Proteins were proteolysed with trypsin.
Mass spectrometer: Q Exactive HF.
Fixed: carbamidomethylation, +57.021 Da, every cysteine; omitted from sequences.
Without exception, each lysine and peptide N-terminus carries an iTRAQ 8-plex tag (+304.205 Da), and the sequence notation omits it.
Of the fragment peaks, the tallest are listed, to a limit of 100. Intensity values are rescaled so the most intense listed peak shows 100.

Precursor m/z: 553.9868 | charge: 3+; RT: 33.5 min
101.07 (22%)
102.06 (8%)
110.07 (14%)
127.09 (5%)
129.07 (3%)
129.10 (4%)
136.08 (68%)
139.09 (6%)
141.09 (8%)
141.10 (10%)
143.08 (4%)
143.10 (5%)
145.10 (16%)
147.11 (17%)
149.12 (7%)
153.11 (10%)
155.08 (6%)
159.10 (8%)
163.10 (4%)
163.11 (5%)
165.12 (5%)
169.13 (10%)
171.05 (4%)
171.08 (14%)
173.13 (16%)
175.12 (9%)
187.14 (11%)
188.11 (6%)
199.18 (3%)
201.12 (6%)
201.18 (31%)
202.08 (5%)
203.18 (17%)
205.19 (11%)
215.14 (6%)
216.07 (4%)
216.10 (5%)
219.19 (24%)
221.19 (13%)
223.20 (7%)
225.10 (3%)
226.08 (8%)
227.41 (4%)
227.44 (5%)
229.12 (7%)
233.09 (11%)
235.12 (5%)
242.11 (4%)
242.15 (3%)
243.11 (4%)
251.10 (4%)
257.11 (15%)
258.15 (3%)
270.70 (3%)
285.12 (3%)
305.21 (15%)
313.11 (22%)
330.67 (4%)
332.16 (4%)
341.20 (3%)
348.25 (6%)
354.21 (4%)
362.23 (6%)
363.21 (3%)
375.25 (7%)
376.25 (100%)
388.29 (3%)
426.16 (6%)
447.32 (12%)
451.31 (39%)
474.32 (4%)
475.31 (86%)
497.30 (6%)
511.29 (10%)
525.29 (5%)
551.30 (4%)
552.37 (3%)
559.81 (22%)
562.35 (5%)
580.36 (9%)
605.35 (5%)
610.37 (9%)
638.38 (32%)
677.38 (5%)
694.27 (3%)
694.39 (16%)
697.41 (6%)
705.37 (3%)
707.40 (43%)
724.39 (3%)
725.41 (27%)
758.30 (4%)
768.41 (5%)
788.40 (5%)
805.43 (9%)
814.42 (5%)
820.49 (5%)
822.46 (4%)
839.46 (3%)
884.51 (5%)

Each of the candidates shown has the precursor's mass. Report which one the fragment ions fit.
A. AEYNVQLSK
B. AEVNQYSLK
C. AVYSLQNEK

C fits best.

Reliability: very high
Fragment assignments: {"y1": 451.31, "y2": 580.36, "y3": 694.39, "y4": 822.46, "b1": 376.25, "b2": 475.31, "b3": 638.38, "b4": 725.41, "y2-H2O": 562.35, "y3-NH3": 677.38, "y4-NH3": 805.43, "b4-H2O": 707.40, "b5-H2O": 820.49, "a1": 348.25, "a2": 447.32, "a4": 697.41, "int YS-H2O": 233.09, "int LQ": 242.15, "int QN": 243.11, "int YS": 251.10, "Q immonium": 101.07, "E immonium": 102.06, "Y immonium": 136.08, "whole tag": 305.21}